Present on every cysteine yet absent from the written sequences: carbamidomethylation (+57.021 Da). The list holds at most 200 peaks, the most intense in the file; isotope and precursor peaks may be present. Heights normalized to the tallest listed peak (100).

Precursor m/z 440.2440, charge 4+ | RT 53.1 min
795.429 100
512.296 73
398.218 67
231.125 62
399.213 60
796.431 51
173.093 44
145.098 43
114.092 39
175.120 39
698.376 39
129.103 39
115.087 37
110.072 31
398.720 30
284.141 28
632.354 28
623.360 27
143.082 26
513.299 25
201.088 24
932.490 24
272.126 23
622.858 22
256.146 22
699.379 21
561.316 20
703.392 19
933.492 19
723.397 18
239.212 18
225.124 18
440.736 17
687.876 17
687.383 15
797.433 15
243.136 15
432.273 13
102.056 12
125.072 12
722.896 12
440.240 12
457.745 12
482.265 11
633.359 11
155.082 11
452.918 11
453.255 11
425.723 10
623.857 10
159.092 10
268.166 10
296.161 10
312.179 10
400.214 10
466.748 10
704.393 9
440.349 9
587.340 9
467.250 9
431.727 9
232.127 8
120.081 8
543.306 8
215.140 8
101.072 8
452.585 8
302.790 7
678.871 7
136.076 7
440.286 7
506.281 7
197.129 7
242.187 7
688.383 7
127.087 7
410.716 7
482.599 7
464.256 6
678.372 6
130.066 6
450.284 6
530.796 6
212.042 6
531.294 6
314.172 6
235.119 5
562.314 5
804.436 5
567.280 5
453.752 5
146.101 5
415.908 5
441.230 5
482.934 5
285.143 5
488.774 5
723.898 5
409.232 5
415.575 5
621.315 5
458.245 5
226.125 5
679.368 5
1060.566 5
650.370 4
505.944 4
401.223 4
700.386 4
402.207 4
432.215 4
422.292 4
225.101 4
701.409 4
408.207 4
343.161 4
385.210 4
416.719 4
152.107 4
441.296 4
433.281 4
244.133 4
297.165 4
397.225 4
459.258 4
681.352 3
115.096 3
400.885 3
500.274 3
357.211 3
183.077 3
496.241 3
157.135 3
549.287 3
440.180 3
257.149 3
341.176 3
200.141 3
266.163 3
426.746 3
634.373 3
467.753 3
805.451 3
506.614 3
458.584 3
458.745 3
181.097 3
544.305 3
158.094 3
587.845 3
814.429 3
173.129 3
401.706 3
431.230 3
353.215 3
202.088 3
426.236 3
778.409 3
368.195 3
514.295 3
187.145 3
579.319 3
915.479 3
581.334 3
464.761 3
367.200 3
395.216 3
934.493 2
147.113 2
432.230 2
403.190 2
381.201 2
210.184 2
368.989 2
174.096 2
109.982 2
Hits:
  [Formyl]-ITAAEALKHPWISHR: 60%
  IT[Formyl]AAEALKHPWISHR: 30%
The peaks do not settle the modification site.
Neutral mass: 1756.947 Da
Peak labels for the first candidate:
m/z 102.056: E immonium
m/z 110.072: H immonium
m/z 114.092: a1
m/z 115.087: internal AA-CO
m/z 115.096: a1+i
m/z 143.082: internal AA
m/z 145.098: internal TA-CO
m/z 146.101: internal TA-CO+i
m/z 155.082: internal TA-H2O
m/z 158.094: y1-NH3
m/z 159.092: W immonium
m/z 173.093: internal TA
m/z 174.096: internal TA+i
m/z 175.120: y1
m/z 183.077: internal AE-H2O
m/z 201.088: internal AE
m/z 215.140: a2
m/z 225.101: internal SH
m/z 225.124: b2-H2O
m/z 226.125: b2-H2O+i
m/z 235.119: internal HP
m/z 242.187: internal LK
m/z 243.136: b2
m/z 244.133: internal TAA
m/z 256.146: internal PW-CO
m/z 257.149: internal PW-CO+i
m/z 266.163: internal KH
m/z 272.126: internal AAE
m/z 284.141: internal PW
m/z 285.143: internal PW+i
m/z 296.161: b3-H2O
m/z 297.165: b3-H2O+i
m/z 312.179: y2
m/z 314.172: b3
m/z 341.176: y5-NH3²⁺
m/z 343.161: internal AAEA
m/z 367.200: b4-H2O
m/z 381.201: y3-H2O
m/z 385.210: b4
m/z 397.225: internal PWI
m/z 398.218: y6²⁺
m/z 398.720: y6²⁺+i
m/z 399.213: y3
m/z 400.214: y3+i
m/z 415.575: y10³⁺
m/z 415.908: y10³⁺+i
m/z 440.240: precursor⁴⁺
m/z 450.284: internal ALKH
m/z 457.745: y7-H2O²⁺
m/z 458.245: y7-H2O²⁺+i
m/z 458.745: y7-H2O²⁺+2i
m/z 466.748: y7²⁺
m/z 467.250: y7²⁺+i
m/z 467.753: y7²⁺+2i
m/z 482.265: b9²⁺
m/z 496.241: b5-H2O
m/z 505.944: y13³⁺
m/z 506.281: y13³⁺+i
m/z 506.614: y13³⁺+2i
m/z 512.296: y4
m/z 513.299: y4+i
m/z 530.796: b10²⁺
m/z 531.294: b10²⁺+i
m/z 567.280: b6-H2O
m/z 587.340: y9²⁺
m/z 587.845: y9²⁺+i
m/z 621.315: internal PWISH
m/z 622.858: y10²⁺
m/z 623.360: y10²⁺+i
m/z 623.857: y10²⁺+2i
m/z 678.372: y11-H2O²⁺
m/z 678.871: y11-NH3²⁺
m/z 679.368: y11-NH3²⁺+i
m/z 681.352: y5-NH3
m/z 687.383: y11²⁺
m/z 698.376: b7
m/z 699.379: b7+i
m/z 700.386: b7+2i
m/z 722.896: y12²⁺
m/z 723.397: y12²⁺+i
m/z 723.898: y12²⁺+2i
m/z 778.409: y6-NH3
m/z 795.429: y6
m/z 796.431: y6+i
m/z 797.433: y6+2i
m/z 932.490: y7
m/z 933.492: y7+i
m/z 934.493: y7+2i

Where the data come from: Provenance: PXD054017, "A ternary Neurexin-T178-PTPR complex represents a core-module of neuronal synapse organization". Species listed for the study: Mus musculus and Rattus norvegicus. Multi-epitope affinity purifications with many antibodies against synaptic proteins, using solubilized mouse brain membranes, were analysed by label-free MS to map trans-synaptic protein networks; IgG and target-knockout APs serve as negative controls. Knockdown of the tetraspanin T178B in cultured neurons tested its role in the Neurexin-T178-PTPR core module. enzyme=trypsin. The fragmentation method was HCD.